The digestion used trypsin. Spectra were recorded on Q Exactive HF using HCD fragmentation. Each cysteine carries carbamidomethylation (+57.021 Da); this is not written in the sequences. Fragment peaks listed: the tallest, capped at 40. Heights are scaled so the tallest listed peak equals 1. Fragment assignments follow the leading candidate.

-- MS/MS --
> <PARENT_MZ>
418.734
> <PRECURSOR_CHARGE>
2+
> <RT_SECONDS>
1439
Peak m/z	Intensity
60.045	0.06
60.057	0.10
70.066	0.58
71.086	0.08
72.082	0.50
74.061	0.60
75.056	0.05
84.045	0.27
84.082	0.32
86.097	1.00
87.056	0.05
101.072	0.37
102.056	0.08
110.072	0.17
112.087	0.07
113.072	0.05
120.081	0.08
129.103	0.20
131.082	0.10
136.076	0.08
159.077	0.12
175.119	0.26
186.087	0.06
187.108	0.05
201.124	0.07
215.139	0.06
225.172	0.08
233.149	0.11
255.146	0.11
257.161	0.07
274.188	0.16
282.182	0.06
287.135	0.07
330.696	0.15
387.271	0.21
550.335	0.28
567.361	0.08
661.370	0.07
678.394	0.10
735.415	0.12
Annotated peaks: 86.10 imm(L/I), 74.06 a1, 72.08 imm(V), 101.07 imm(Q), 550.34 y4, 84.05 imm(Q-NH3), 175.12 y1, 387.27 y3, 274.19 y2, 735.42 y6, 159.08 b2, 131.08 a2, 678.39 y5, 136.08 imm(Y), 112.09 imm(R-NH3), 257.16 y2-NH3, 661.37 y5-NH3, 287.14 b3, 186.09 internal GQ
Best match: TGQYIVR 0.99
Chemical formula: C37H61N11O11
Calculated monoisotopic mass: 835.4552 Da
Share of listed intensity explained: 63%
Cleavages seen: 6 of 6
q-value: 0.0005
Precursor neutral mass: 835.453 Da
Residues whose order the peaks leave open: none